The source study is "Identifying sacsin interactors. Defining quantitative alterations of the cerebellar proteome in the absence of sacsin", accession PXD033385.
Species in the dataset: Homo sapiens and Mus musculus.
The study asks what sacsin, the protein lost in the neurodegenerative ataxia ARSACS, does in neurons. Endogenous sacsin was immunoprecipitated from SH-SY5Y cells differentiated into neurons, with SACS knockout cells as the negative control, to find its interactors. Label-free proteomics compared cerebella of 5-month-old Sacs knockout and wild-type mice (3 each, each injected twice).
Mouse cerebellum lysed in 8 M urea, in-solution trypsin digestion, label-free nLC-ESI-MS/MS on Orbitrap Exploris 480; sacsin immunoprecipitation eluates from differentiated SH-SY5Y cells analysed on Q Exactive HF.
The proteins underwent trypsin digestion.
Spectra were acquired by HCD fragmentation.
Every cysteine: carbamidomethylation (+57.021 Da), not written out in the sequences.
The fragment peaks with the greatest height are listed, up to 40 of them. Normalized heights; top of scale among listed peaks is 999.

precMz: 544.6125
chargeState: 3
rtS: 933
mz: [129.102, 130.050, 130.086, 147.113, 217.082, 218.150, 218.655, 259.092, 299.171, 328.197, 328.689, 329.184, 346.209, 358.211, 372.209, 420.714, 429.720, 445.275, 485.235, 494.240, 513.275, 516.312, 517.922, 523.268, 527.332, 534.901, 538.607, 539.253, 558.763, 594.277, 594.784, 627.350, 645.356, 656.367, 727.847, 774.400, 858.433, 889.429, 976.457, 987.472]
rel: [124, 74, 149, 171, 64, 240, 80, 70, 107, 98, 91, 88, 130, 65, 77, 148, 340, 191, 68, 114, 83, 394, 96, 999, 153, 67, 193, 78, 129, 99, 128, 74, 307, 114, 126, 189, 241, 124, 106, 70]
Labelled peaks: 147.113 [y1 +K]; 218.150 [y2 +A]; 346.209 [y3 +Q]; 445.275 [y4 +V]; 516.312 [y5 +A]; 645.356 [y6 +E]; 774.400 [y7 +E]; 889.429 [y8 +D]; 976.457 [y9 +S]; 527.332 [b4]; 656.367 [b5 +E]; 328.689 [b5(2+)]; 372.209 [b6(2+) +S]; 858.433 [b7 +D]; 429.720 [b7(2+)]; 987.472 [b8 +E]; 494.240 [b8(2+)]; 558.763 [b9(2+) +E]; 594.277 [b10(2+) +A]; 129.102 [y1-H2O]; 130.086 [y1-NH3]; 328.197 [y3-H2O]; 329.184 [y3-NH3]; 627.350 [y6-H2O]; 420.714 [b7-H2O(2+)]; 485.235 [b8-H2O(2+)]; 538.607 [precursor-H2O(3+)]; 217.082 [internal ES]; 259.092 [internal EE]; 299.171 [internal AVQ]; 594.784 [b10(2+) 13C]
Best hit: RKIEESDEEAVQAK
Confidence: high
Mass error: -0.3 ppm | Matched intensity: 73% | Backbone bonds with an ion: 10 of 13 | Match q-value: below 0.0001 | Protein's organism: Mus musculus